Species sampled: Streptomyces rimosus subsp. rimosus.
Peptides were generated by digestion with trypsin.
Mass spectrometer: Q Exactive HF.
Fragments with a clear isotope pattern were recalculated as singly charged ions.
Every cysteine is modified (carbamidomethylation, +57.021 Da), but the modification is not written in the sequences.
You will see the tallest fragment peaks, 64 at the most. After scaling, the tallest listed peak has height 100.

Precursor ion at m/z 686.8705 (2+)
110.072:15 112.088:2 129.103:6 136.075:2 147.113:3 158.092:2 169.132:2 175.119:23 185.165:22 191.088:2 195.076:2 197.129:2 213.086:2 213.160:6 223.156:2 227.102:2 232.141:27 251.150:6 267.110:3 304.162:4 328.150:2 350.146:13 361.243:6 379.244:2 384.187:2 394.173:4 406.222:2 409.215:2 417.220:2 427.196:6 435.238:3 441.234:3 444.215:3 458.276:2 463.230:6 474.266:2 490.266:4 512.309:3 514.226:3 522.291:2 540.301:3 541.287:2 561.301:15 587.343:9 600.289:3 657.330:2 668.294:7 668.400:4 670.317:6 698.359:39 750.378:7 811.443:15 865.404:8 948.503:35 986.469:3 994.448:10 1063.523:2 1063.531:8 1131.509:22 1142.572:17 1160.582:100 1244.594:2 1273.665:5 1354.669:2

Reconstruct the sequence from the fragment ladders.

The precursor ion at m/z 686.8705 carries charge 2+, so its neutral mass is 1371.726 Da.

y series, read from the C-terminus, beginning at water plus a proton (19.018):
y1 175.119: +156.101 = R
y? 490.266: +315.147 = a stretch of undetermined residues
y? 561.301: +71.035 = A
y? 698.359: +137.058 = H
y? 811.443: +113.084 = L/I
y? 948.503: +137.060 = H
y? 1063.531: +115.028 = D
y? 1160.582: +97.051 = P
y? 1273.665: +113.083 = L/I
Step from the final y ion to the whole peptide (MH+): 99.07 = V

These singly charged ions give only part of the sequence: VLPDHLHA{315.147}R. L = Leu or Ile.

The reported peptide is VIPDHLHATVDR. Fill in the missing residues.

315.147 = TVD (calculated 315.143)
Its calculated mass is 1371.726 Da, and the precursor gives 1371.726.

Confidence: 99%
Peak identities: H immonium 110.072, R-NH3 immonium 112.088, y1-NH3 158.092, y1 175.119, a2 185.165, int PD 213.086, b2 213.160, int HL-CO 223.156, int HL 251.150, int PDH 350.146, y7(2+) 406.222, int IPDH 463.230, y4 490.266, y5 561.301, int PDHLH 600.289, y6 698.359, y7 811.443, y8 948.503, y9 1063.531, y10-H2O 1142.572, y10 1160.582, y11 1273.665